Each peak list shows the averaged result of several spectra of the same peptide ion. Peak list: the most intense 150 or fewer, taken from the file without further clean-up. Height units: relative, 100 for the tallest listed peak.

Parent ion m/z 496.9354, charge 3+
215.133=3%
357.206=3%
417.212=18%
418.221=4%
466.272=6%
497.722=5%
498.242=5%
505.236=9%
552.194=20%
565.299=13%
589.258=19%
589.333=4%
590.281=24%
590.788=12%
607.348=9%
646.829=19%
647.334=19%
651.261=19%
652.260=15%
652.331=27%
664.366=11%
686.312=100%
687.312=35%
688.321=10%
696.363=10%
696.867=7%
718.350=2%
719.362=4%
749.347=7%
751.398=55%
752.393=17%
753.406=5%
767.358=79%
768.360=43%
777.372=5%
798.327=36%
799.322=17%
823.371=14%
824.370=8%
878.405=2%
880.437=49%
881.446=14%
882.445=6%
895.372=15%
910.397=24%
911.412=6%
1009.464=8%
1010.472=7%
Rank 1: PVIGIVSHPGDGAGGR 99%
PTMs: none | Elemental formula: C64H105N21O20 | Explained intensity: 44% | Cleavages seen: 10 of 15 | Order taken from the database: G4-I5, G10-D11, A13-R16
Peak identities:
- 357.206: int(GIVS)
- 417.212: y(5)
- 418.221: y(5) 13C
- 505.236: y(11)(2+)
- 565.299: b(12)(2+)
- 589.258: y(7)
- 590.281: y(13)(2+)
- 590.788: y(13)(2+) 13C
- 646.829: y(14)(2+)
- 647.334: y(14)(2+) 13C
- 686.312: y(8)
- 687.312: y(8) 13C
- 688.321: y(8) 13C2
- 696.363: y(15)(2+)
- 696.867: y(15)(2+) 13C
- 823.371: y(9)
- 824.370: y(9) 13C
- 910.397: y(10)
- 911.412: y(10) 13C
- 1009.464: y(11)
- 1010.472: y(11) 13C

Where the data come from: Species: Zea mays. How were the ions fragmented? By CID.